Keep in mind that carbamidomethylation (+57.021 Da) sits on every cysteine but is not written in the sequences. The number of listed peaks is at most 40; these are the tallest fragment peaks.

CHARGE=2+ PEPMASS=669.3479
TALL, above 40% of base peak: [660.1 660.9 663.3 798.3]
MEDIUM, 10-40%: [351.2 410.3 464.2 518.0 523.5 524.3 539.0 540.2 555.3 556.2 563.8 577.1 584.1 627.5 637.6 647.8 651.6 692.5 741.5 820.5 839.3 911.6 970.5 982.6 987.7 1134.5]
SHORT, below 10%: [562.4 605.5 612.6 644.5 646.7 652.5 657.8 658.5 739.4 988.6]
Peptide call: ANAVALGNYLM(+15.99)GK
P(correct): 99%
Calculated monoisotopic mass: 1336.6809 Da
Precursor mass error: +0.2 ppm
Intensity explained: 47%
Assigned peaks: {"y3": 351.2, "y4": 464.2, "y5": 627.5, "y6": 741.5, "y7": 798.3, "y8": 911.6, "y9": 982.6, "y11²⁺": 577.1, "b6": 540.2, "b10": 987.7, "b11": 1134.5, "b5-NH3": 410.3, "b10-NH3": 970.5, "parent-H2O²⁺": 660.1, "b10 M+1": 988.6}

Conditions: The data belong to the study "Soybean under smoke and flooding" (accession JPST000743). Enzyme: trypsin. The experiment used LTQ Orbitrap as its mass spectrometer. The fragment scans are low resolution (about ±0.5 m/z).